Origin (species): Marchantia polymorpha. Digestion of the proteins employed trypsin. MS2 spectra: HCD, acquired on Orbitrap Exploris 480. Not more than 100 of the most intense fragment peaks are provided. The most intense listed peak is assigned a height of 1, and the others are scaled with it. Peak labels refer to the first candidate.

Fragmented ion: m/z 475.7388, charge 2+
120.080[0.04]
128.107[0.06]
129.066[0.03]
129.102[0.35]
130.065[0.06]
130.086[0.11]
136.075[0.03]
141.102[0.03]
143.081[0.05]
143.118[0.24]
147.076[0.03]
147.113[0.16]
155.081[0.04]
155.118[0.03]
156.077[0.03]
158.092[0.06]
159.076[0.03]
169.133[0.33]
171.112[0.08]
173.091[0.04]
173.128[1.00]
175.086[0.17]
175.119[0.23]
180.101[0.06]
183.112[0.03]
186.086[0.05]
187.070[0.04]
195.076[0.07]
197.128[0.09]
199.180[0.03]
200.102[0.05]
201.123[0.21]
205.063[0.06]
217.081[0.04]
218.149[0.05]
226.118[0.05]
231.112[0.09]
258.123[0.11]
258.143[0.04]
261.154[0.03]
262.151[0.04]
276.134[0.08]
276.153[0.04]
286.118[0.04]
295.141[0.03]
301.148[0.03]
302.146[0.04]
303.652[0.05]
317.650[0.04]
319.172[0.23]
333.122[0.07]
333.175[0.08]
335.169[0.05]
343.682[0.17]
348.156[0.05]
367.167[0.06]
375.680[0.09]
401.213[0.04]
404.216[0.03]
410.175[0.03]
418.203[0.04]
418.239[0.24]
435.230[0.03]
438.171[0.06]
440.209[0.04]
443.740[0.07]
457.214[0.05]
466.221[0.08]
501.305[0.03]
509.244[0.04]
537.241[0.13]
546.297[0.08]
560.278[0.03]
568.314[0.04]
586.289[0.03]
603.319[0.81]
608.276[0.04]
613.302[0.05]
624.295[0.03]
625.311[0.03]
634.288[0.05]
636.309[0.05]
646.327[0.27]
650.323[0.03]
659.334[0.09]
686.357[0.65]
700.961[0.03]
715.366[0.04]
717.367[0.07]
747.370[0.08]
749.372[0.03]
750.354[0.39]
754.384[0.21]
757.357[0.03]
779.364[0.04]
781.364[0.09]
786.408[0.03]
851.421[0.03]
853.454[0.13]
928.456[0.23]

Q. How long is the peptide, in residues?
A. It contains 9 residues.

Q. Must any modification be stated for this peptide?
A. Yes (oxidation on M3).

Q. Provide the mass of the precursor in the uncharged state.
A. Applying (m/z − 1.00728) × 2 yields 949.463 Da.

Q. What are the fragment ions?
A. 175.119 -> y1 +R, 262.151 -> y2 +S, 319.172 -> y3 +G, 418.239 -> y4 +V, 546.297 -> y5 +Q, 603.319 -> y6 +G, 750.354 -> y7 +M[Oxidation], 375.680 -> y7^2, 201.123 -> b2 +SL, 348.156 -> b3 +M[Oxidation], 158.092 -> y1-NH3, 302.146 -> y3-NH3, 401.213 -> y4-NH3, 586.289 -> y6-NH3, 686.357 -> y7-CH4SO, 343.682 -> y7-CH4SO^2, 367.167 -> y7-NH3^2, 183.112 -> b2-H2O, 173.128 -> a2, 443.740 -> precursor-CH4SO^2, 333.122 -> M[Oxidation]GQ internal

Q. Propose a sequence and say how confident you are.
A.
1. SLM[Oxidation]GQVGSR, secure, 99%

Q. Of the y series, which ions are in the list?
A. y1, y2, y3, y4, y5, y6 and y7.